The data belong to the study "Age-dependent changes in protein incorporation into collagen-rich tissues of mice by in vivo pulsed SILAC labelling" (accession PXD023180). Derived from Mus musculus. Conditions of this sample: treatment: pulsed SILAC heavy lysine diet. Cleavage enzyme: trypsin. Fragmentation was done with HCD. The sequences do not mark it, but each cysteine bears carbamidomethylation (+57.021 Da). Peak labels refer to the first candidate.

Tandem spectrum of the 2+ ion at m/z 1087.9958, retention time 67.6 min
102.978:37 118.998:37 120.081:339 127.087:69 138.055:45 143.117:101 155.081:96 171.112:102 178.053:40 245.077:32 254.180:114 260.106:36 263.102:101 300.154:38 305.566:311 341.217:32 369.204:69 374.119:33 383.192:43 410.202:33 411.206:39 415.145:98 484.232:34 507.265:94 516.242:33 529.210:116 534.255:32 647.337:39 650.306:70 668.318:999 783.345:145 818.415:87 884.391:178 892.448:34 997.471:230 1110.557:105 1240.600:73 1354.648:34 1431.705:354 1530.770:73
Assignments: 120.081 (imm(F)), 143.117 (a2), 171.112 (b2), 245.077 (int DE), 254.180 (y2), 263.102 (int FD), 369.204 (y3), 374.119 (int DEE), 415.145 (int DPSD), 484.232 (y4), 650.306 (y6-H2O), 668.318 (y6), 783.345 (y7), 884.391 (y8), 997.471 (y9), 1110.557 (y10)
Ranking:
* GLFDEEMNEILTDPSDDTK[+6.0201] | 0.99
PTMs: a heavy SILAC label on K19
Precursor mass error: +4.7 ppm
Intensity explained: 60%
Protein: Plectin (Plec, Q9QXS1)
Residues: 4214-4232
Precursor neutral mass: 2173.977 Da
Stretches of unproven order: G1-L2, F3-E9, P14-S15, T18-K19